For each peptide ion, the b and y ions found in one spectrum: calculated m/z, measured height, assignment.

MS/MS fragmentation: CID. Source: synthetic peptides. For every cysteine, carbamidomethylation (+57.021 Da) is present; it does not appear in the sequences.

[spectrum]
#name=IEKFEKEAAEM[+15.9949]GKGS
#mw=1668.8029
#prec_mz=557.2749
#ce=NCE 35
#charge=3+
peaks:
186.118 ... 0.02 b3++
243.134 ... 0.13 b2+
312.637 ... 0.02 y6++
348.188 ... 0.08 y4+
371.229 ... 0.03 b3+
383.674 ... 0.02 y8++
388.221 ... 0.02 b6++
448.195 ... 0.01 y9++
452.742 ... 0.06 b7++
488.261 ... 0.04 b8++
495.223 ... 0.13 y5+
512.242 ... 0.12 y10++
518.297 ... 0.08 b4+
523.779 ... 0.08 b9++
576.764 ... 0.09 y11++
588.301 ... 0.09 b10++
624.266 ... 0.09 y6+
647.340 ... 0.07 b5+
650.298 ... 0.74 y12++
661.818 ... 0.05 b11++
690.329 ... 0.04 b12++
695.303 ... 0.10 y7+
714.345 ... 1.00 y13++
754.377 ... 0.19 b13++
766.340 ... 0.08 y8+
775.435 ... 0.05 b6+
778.867 ... 0.25 y14++
782.887 ... 0.04 b14++
895.383 ... 0.04 y9+
904.477 ... 0.01 b7+
975.515 ... 0.02 b8+
1046.552 ... 0.02 b9+

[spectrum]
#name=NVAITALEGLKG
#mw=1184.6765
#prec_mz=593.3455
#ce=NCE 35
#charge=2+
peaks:
204.134 ... 0.13 y2+
214.119 ... 0.25 b2+
285.156 ... 0.29 b3+
317.218 ... 0.02 y3+
374.240 ... 0.12 y4+
398.240 ... 0.22 b4+
451.271 ... 0.03 y9++
486.790 ... 0.02 y10++
499.287 ... 0.14 b5+
503.282 ... 0.12 y5+
536.324 ... 0.07 y11++
555.830 ... 0.77 b11++
570.325 ... 0.17 b6+
616.366 ... 0.13 y6+
683.409 ... 0.11 b7+
687.404 ... 0.15 y7+
788.451 ... 0.56 y8+
812.451 ... 0.14 b8+
869.473 ... 0.06 b9+
901.535 ... 0.32 y9+
972.572 ... 1.00 y10+
982.557 ... 0.86 b10+
1071.641 ... 0.02 y11+

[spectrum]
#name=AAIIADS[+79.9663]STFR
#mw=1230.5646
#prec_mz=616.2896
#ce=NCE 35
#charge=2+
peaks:
175.119 ... 0.01 y1+
256.166 ... 0.36 b3+
322.187 ... 0.07 y2+
369.250 ... 0.27 b4+
423.235 ... 0.06 y3+
440.287 ... 0.30 b5+
488.710 ... 0.19 y8++
545.252 ... 0.50 y9++
555.314 ... 0.15 b6+
580.771 ... 0.05 y10++
677.265 ... 0.17 y5+
792.292 ... 0.64 y6+
809.344 ... 0.01 b8+
863.329 ... 1.00 y7+
976.414 ... 0.43 y8+
1057.460 ... 0.03 b10+
1089.498 ... 0.02 y9+

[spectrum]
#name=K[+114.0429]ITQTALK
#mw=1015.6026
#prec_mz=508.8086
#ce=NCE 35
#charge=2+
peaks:
147.113 ... 0.03 y1+
260.197 ... 0.09 y2+
293.171 ... 0.01 b4++
331.234 ... 0.07 y3+
343.695 ... 0.01 b5++
356.229 ... 0.28 b2+
432.282 ... 0.10 y4+
435.756 ... 0.01 b7++
457.277 ... 0.11 b3+
560.340 ... 0.08 y5+
585.336 ... 0.04 b4+
661.388 ... 1.00 y6+
686.383 ... 0.04 b5+
757.420 ... 0.13 b6+
774.472 ... 0.06 y7+
870.504 ... 0.19 b7+

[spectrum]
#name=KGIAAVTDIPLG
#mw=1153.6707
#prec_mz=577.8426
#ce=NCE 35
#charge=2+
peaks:
286.176 ... 0.47 y3+
399.260 ... 0.02 y4+
435.258 ... 0.02 b9++
441.282 ... 0.03 b5+
483.785 ... 0.36 b10++
540.350 ... 0.44 b6+
615.335 ... 0.06 y6+
641.398 ... 0.02 b7+
714.403 ... 0.02 y7+
756.425 ... 0.04 b8+
869.509 ... 1.00 b9+

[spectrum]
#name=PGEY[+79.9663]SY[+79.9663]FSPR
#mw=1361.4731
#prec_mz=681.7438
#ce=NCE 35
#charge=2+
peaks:
272.172 ... 0.30 y2+
284.124 ... 0.12 b3+
359.204 ... 0.28 y3+
375.155 ... 0.04 y5++
418.671 ... 0.03 y6++
506.272 ... 0.28 y4+
527.154 ... 0.46 b4+
540.185 ... 0.06 y7++
604.707 ... 0.09 y8++
614.186 ... 0.05 b5+
633.217 ... 1.00 y9++
749.302 ... 0.13 y5+
836.334 ... 0.46 y6+
857.215 ... 0.10 b6+
1004.284 ... 0.15 b7+
1079.364 ... 0.44 y7+
1091.316 ... 0.07 b8+
1188.369 ... 0.06 b9+
1208.406 ... 0.02 y8+
1265.428 ... 0.14 y9+

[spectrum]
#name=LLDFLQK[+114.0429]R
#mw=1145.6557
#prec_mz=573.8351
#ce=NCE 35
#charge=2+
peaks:
175.119 ... 0.07 y1+
227.175 ... 0.07 b2+
329.703 ... 0.02 y4++
342.202 ... 0.11 b3+
403.238 ... 0.05 y5++
417.257 ... 0.16 y2+
460.751 ... 0.37 y6++
486.779 ... 0.08 b7++
489.271 ... 0.13 b4+
517.293 ... 0.26 y7++
545.315 ... 1.00 y3+
602.355 ... 0.08 b5+
658.399 ... 0.22 y4+
730.413 ... 0.06 b6+
805.468 ... 0.16 y5+
920.495 ... 0.35 y6+
972.551 ... 0.08 b7+

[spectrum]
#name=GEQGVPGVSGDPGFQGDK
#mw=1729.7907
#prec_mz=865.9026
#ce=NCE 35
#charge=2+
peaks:
315.130 ... 0.02 b3+
471.220 ... 0.21 b5+
630.796 ... 0.13 y13++
724.362 ... 0.09 b8+
748.362 ... 0.24 y7+
772.871 ... 0.03 y16++
811.394 ... 0.03 b9+
920.411 ... 0.03 y9+
983.443 ... 0.12 b11+
1007.443 ... 0.11 y10+
1260.585 ... 1.00 y13+
1416.675 ... 0.01 y15+

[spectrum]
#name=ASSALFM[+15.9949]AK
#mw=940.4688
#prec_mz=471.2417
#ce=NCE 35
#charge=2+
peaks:
147.113 ... 0.03 y1+
159.076 ... 0.12 b2+
218.150 ... 0.06 y2+
313.173 ... 0.03 y5++
317.146 ... 0.12 b4+
365.185 ... 0.15 y3+
392.207 ... 0.35 y7++
430.230 ... 0.47 b5+
435.723 ... 0.15 y8++
512.254 ... 1.00 y4+
577.298 ... 0.12 b6+
625.338 ... 0.59 y5+
696.375 ... 0.21 y6+
724.333 ... 0.03 b7+
783.407 ... 0.47 y7+
795.371 ... 0.12 b8+

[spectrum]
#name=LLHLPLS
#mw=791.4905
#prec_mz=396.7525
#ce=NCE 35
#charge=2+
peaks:
219.134 ... 0.03 y2+
227.175 ... 0.02 b2+
283.668 ... 0.02 y5++
287.689 ... 0.10 b5++
316.187 ... 0.11 y3+
340.211 ... 0.02 y6++
344.231 ... 1.00 b6++
364.234 ... 0.07 b3+
429.271 ... 0.03 y4+
477.318 ... 0.14 b4+
566.330 ... 0.03 y5+
574.371 ... 0.19 b5+
687.455 ... 0.83 b6+

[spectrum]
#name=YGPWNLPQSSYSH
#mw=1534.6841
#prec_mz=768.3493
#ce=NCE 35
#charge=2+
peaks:
406.172 ... 0.02 y3+
493.204 ... 0.03 y4+
504.224 ... 0.02 b4+
580.236 ... 0.07 y5+
609.781 ... 0.01 y10++
618.267 ... 0.05 b5+
658.307 ... 0.55 y11++
686.818 ... 0.15 y12++
708.295 ... 0.02 y6+
731.351 ... 0.20 b6+
805.348 ... 1.00 y7+
918.432 ... 0.21 y8+
956.462 ... 0.03 b8+
1032.474 ... 0.19 y9+
1130.526 ... 0.01 b10+
1218.554 ... 0.02 y10+
1293.590 ... 0.01 b11+
1380.622 ... 0.01 b12+

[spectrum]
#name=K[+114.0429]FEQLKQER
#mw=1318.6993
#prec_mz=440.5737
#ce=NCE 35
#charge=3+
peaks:
175.119 ... 0.14 y1+
216.614 ... 0.03 y3++
280.661 ... 0.08 y4++
304.162 ... 0.04 y2+
337.203 ... 0.10 y5++
390.214 ... 0.16 b2+
401.233 ... 0.22 y6++
432.220 ... 0.38 y3+
465.754 ... 1.00 y7++
508.780 ... 0.03 b7++
519.256 ... 0.12 b3+
539.288 ... 0.77 y8++
560.315 ... 0.14 y4+
573.301 ... 0.12 b8++
647.315 ... 0.08 b4+
673.399 ... 0.02 y5+
760.399 ... 0.13 b5+
801.458 ... 0.02 y6+
888.494 ... 0.01 b6+
930.500 ... 0.01 y7+

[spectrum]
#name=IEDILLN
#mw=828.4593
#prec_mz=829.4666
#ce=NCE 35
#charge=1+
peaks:
358.161 ... 0.09 b3+
359.229 ... 0.03 y3+
471.245 ... 0.23 b4+
472.313 ... 0.01 y4+
584.329 ... 0.67 b5+
587.340 ... 0.02 y5+
697.413 ... 1.00 b6+
716.383 ... 0.03 y6+